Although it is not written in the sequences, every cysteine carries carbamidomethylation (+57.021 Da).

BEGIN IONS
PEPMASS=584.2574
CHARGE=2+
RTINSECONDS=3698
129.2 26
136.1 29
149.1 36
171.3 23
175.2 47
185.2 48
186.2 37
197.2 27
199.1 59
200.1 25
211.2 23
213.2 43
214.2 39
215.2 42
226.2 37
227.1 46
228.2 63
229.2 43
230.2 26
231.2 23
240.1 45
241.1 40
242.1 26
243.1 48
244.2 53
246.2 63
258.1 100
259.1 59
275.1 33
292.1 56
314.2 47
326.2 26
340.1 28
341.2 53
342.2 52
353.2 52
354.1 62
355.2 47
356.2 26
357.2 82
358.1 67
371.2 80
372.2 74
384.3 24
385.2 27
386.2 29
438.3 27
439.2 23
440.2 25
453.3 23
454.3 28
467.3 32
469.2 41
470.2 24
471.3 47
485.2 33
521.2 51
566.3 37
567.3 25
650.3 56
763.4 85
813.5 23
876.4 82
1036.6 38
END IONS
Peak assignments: 175.2: y1 | 292.1: b2 | 521.2: y3 | 650.3: y4 | 763.4: y5 | 876.4: y6 | 1036.6: y7
Ranking: {"MCLLEWCR": 0.90}
Modifications: only the fixed ones
Calculated mass: 1166.5035 Da
Matched intensity: 15%
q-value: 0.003
Neutral mass: 1166.500 Da
Order not shown by the fragments: W6-C7

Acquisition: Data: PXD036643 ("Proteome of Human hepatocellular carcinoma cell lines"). The specimen is from Homo sapiens. Sample conditions: run type: fraction series; strain: HCCLM3; material: cultured cells; health: hepatocellular carcinoma; medium: DMEM with 10% fetal bovine serum; extract: whole-cell lysate tryptic peptides, high-pH reversed-phase fractionated; fraction: 6. The protein sample was treated with trypsin for digestion. Data were collected with HCD fragmentation on Q Exactive HF. Low-resolution MS/MS; allow 0.5 m/z on fragment masses.